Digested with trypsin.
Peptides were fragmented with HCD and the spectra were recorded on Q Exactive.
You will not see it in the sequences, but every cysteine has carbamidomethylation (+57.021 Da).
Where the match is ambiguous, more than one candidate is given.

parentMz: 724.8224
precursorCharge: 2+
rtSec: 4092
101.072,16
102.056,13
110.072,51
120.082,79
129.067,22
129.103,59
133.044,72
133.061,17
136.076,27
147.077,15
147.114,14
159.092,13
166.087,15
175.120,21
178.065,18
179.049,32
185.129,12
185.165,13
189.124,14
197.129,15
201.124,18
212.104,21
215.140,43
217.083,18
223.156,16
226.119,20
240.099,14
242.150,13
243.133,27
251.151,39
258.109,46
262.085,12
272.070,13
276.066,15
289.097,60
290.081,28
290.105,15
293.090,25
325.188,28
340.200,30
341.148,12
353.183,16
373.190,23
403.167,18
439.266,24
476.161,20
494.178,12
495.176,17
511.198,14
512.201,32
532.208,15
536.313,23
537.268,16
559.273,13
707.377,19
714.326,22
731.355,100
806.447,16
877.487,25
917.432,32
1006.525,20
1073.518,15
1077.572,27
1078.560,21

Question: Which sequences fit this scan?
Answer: LECEWPNKVNC
Confidence: secure
Other contenders: none close

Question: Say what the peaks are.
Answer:
- 179.049: y1
- 293.090: y2
- 731.355: y6
- 917.432: y7
- 243.133: b2
- 403.167: b3
- 532.208: b4
- 276.066: y2-NH3
- 714.326: y6-NH3
- 215.140: a2
- 340.200: internal PNK
- 439.266: internal PNKV
- 476.161: internal CEW
- 102.056: immonium E
- 133.044: immonium C(cam)
- 159.092: immonium W

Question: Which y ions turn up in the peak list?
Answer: y1, y2, y6 and y7.

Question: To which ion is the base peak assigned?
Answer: The annotation at m/z 731.355 is y6, which stands for the last 6 residues (PNKVNC), charge 1+.